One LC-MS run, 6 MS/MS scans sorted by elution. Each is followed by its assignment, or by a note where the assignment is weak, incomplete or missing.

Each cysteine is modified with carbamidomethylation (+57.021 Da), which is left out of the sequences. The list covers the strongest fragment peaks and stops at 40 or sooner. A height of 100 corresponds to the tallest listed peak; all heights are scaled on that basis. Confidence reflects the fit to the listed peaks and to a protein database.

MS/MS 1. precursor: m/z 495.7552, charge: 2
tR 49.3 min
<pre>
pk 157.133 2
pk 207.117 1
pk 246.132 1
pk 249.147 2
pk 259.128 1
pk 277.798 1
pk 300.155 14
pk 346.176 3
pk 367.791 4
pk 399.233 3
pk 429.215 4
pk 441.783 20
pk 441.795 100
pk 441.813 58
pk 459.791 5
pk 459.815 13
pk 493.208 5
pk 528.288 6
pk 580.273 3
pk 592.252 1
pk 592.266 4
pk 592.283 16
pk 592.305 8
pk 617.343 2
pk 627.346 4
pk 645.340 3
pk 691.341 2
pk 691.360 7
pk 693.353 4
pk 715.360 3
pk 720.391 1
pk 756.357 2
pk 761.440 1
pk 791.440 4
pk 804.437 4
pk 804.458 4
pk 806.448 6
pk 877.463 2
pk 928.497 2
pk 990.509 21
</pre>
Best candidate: ADLVVM(+15.99)GNR
P(correct): 0.90
Also possible: none
Formula: C40H71N13O14S
Calculated mass: 989.4964 Da
Precursor mass error: -0.6 ppm
Observed mass: 989.496 Da
What each peak is: 592.283: y(5), 300.155: b(3), 691.360: y(6), 528.288: y(5)-CH4SO, 804.437: y(7), 346.176: y(6)^2, 645.340: b(6)

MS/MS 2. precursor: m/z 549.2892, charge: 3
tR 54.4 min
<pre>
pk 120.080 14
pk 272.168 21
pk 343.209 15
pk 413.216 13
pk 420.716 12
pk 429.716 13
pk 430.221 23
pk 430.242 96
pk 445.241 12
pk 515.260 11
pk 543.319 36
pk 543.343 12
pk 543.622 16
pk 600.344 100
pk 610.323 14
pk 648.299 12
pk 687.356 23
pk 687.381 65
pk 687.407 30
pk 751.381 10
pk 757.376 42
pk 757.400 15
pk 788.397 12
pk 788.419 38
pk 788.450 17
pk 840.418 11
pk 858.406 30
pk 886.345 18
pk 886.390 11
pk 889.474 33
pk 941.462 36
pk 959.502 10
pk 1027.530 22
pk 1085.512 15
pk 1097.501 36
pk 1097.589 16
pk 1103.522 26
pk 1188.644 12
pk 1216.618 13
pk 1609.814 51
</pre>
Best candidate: TDKPPAFTTSGISAPR
P(correct): 0.99
Also possible: none
Formula: C72H116N20O24
Calculated mass: 1644.8471 Da
Precursor mass error: -0.8 ppm
Observed mass: 1644.846 Da
What each peak is: 600.344: y(6), 430.242: y(4), 687.381: y(7), 757.376: b(7), 788.419: y(8), 543.319: y(5), 941.462: b(9)-H2O, 889.474: y(9), 1103.522: b(11), 272.168: y(2), 543.622: precursor-NH3^3, 343.209: y(3), 1085.512: b(11)-H2O, 120.080: Imm-F, 610.323: b(6), 413.216: y(4)-NH3, 429.716: b(8)^2, 1216.618: b(12), 420.716: b(8)-H2O^2, 445.241: y(9)^2, 840.418: b(8)-H2O, 959.502: b(9)

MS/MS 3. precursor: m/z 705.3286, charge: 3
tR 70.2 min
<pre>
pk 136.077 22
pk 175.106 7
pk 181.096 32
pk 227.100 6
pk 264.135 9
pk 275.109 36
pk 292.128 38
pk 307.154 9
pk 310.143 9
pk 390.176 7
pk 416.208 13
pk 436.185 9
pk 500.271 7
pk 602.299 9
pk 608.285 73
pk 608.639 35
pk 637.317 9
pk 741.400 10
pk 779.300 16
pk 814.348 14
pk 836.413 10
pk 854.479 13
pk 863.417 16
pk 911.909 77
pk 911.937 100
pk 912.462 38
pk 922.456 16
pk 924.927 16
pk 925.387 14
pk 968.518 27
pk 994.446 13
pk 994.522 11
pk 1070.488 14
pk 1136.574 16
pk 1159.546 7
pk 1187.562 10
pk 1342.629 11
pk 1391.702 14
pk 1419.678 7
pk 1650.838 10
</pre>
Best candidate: YQPPDVTDKGTFESLECK
P(correct): 0.60
Also possible: something else (0.40)
Observed mass: 2112.964 Da
What each peak is: 911.937: y(16)^2, 292.128: b(2), 275.109: b(2)-NH3, 136.077: Imm-Y, 863.417: y(15)^2, 1070.488: y(9), 264.135: a(2), 310.143: y(5)-NH3^2, 436.185: y(3)

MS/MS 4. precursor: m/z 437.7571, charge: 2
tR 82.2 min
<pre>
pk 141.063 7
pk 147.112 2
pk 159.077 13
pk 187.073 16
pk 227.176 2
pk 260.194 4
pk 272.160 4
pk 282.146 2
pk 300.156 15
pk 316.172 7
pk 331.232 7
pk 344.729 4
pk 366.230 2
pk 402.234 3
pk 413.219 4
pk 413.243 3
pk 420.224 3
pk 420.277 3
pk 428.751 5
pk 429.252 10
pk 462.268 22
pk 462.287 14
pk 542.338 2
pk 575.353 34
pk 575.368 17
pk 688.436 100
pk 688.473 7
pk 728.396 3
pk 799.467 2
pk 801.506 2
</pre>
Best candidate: GELLMALK
P(correct): 0.99
Also possible: none
Formula: C39H71N9O11S
Calculated mass: 873.4994 Da
Precursor mass error: +0.3 ppm
Observed mass: 873.500 Da
What each peak is: 688.436: y(6), 575.353: y(5), 462.268: y(4), 187.073: b(2), 300.156: b(3), 159.077: a(2), 429.252: LLMA internal, 331.232: y(3), 428.751: precursor-H2O^2, 260.194: y(2), 272.160: a(3), 344.729: y(6)^2, 728.396: b(7), 413.243: b(4), 227.176: LL internal, 147.112: y(1), 282.146: b(3)-H2O, 799.467: y(7)-H2O

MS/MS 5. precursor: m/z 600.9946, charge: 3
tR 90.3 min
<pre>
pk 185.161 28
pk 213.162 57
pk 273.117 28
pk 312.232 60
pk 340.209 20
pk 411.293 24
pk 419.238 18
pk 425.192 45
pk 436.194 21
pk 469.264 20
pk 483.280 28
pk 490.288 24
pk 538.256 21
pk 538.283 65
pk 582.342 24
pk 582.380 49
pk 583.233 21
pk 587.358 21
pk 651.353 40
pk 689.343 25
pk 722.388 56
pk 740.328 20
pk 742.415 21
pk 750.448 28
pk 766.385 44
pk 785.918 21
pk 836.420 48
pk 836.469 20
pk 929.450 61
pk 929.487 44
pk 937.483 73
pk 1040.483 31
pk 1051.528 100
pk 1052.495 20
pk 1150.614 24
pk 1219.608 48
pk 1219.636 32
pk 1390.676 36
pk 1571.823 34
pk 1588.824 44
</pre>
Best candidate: VIVVGNPANTNALIMM(+15.99)K
P(correct): 0.55
Also possible: VIVVGNPANTNALIM(+15.99)MK (0.45)
The peaks do not settle the modification site.
Observed mass: 1799.962 Da
What each peak is for the leading candidate: 1051.528: y(9), 937.483: y(8), 538.283: y(4), 312.232: b(3), 213.162: b(2), 722.388: y(6), 1219.608: y(11), 425.192: y(3), 1588.824: y(15), 651.353: y(5), 1390.676: y(13), 1571.823: y(15)-NH3, 750.448: b(8), 411.293: b(4), 1150.614: b(12), 785.918: y(15)-H2O^2, 587.358: y(5)-CH4SO

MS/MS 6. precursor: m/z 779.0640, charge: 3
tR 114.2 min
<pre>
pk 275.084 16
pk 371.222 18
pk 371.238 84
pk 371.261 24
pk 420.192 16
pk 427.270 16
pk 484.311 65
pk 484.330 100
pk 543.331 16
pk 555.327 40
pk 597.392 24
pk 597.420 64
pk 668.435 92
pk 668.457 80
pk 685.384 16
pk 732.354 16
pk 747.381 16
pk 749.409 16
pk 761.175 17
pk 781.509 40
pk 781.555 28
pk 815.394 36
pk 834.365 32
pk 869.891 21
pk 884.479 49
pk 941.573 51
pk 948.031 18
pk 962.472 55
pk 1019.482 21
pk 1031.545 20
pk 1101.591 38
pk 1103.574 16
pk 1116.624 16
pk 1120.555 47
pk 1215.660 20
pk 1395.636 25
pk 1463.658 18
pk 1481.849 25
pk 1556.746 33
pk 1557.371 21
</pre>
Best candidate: KANLQEMFGTNCCLAILPVR
P(correct): 0.99
Also possible: none
Formula: C100H167N29O29S3
Calculated mass: 2334.1647 Da
Precursor mass error: +2.4 ppm
Observed mass: 2334.170 Da
What each peak is: 484.330: y(4), 668.435: y(6), 371.238: y(3), 597.420: y(5), 962.472: b(8), 941.573: y(8), 1120.555: b(10), 555.327: b(5), 1101.591: y(9), 815.394: b(7), 834.365: b(14)^2, 869.891: b(15)^2, 1019.482: b(9), 427.270: b(4), 275.084: NC internal

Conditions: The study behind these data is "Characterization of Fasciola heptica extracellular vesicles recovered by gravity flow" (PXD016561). This sample is of Fasciola hepatica origin. Sample conditions: material: extracellular vesicles from excretory-secretory products; time: adult stage, 5 h culture; extract: gravity flow dialysis isolation. Enzyme used for proteolysis: trypsin.